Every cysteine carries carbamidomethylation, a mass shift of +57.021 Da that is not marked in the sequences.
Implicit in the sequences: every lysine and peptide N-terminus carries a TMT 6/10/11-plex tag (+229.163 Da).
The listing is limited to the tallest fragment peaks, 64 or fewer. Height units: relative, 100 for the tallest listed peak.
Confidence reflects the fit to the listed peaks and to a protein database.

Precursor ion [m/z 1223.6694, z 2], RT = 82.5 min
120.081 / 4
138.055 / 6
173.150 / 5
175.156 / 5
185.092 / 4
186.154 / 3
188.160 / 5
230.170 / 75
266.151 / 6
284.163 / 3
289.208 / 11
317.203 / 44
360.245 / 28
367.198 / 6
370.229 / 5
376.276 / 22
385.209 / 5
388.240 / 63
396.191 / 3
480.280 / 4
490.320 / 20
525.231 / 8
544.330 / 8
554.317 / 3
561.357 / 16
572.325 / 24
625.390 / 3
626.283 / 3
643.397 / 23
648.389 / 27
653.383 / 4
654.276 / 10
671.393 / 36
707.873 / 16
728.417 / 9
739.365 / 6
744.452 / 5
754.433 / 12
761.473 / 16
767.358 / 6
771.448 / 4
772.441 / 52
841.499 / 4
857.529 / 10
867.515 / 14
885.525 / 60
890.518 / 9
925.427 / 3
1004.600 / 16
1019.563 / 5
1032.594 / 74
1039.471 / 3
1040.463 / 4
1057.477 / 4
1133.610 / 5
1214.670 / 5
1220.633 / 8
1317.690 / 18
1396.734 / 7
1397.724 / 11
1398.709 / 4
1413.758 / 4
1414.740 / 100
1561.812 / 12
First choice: SAPSVTLFPPSNEELSANK
Confidence: 0.99
Next best: -
Calculated mass: 2445.3157 Da
Error: +3.5 ppm
Share of listed intensity explained: 91%
Fragment ions:
- 120.081: F immonium
- 185.092: internal-PS
- 230.170: cleaved tag
- 266.151: internal-PSV-H2O
- 284.163: internal-PSV
- 289.208: a1
- 317.203: b1
- 360.245: a2
- 370.229: b2-H2O
- 376.276: y1
- 385.209: internal-PSVT
- 388.240: b2
- 396.191: internal-PPSN
- 490.320: y2
- 525.231: internal-PPSNE
- 544.330: y3-NH3
- 554.317: b4-H2O
- 561.357: y3
- 572.325: b4
- 643.397: a5
- 648.389: y4
- 653.383: b5-H2O
- 654.276: internal-PPSNEE
- 671.393: b5
- 707.873: y11++
- 744.452: y5-NH3
- 754.433: b6-H2O
- 761.473: y5
- 772.441: b6
- 857.529: a7
- 867.515: b7-H2O
- 885.525: b7
- 890.518: y6
- 1004.600: a8
- 1019.563: y7
- 1032.594: b8
- 1133.610: y8
- 1214.670: p-H2O++
- 1220.633: y9
- 1317.690: y10
- 1396.734: y11-H2O
- 1397.724: y11-NH3
- 1414.740: y11
- 1561.812: y12

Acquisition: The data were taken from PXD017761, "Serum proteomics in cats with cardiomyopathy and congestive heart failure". The sample was sourced from Felis catus. Recorded for this sample: material: serum. Proteins were digested with trypsin. The instrument used was Q Exactive.